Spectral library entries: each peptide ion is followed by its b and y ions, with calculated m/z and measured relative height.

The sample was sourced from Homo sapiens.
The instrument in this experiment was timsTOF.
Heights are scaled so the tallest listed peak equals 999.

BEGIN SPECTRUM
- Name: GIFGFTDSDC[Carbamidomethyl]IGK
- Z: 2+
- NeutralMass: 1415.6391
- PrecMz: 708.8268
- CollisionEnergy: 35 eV
m/z | rel. int. | Ion
--- | --- | ---
317.2183 | 308 | y3
318.1812 | 335 | b3
375.2027 | 321 | b4
477.2490 | 598 | y4
522.2711 | 126 | b5
592.2759 | 95 | y5
623.3188 | 142 | b6
679.3079 | 503 | y6
738.3457 | 262 | b7
794.3349 | 702 | y7
825.3777 | 108 | b8
895.3826 | 999 | y8
1042.4509 | 470 | y9
1099.4724 | 516 | y10
1100.4353 | 126 | b10
1213.5194 | 131 | b11
1246.5409 | 64 | y11
END SPECTRUM

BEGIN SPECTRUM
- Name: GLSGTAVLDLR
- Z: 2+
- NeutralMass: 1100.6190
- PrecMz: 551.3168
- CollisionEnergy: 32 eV
m/z | rel. int. | Ion
--- | --- | ---
258.1448 | 311 | b3
288.2030 | 662 | y2
403.2299 | 297 | y3
416.2140 | 325 | b5
487.2511 | 220 | b6
516.3140 | 999 | y4
615.3824 | 577 | y5
686.4196 | 431 | y6
787.4672 | 351 | y7
844.4887 | 642 | y8
931.5208 | 608 | y9
END SPECTRUM

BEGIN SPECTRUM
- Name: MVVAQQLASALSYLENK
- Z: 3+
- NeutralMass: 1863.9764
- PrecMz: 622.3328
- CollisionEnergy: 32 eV
m/z | rel. int. | Ion
--- | --- | ---
390.1983 | 999 | y3
512.7691 | 826 | y9++
657.3389 | 429 | b6
666.3457 | 694 | y5
753.3777 | 413 | y6
770.4229 | 702 | b7
867.4753 | 396 | y16++
937.4989 | 206 | y8
1024.5310 | 479 | y9
END SPECTRUM

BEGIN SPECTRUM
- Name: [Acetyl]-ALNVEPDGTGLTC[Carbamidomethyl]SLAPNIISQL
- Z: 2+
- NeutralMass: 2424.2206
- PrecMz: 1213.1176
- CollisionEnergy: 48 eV
m/z | rel. int. | Ion
--- | --- | ---
260.1605 | 716 | y2
440.2504 | 999 | b4
460.2766 | 708 | y4
569.2930 | 346 | b5
573.3607 | 315 | y5
784.4564 | 716 | y7
855.4935 | 433 | y8
END SPECTRUM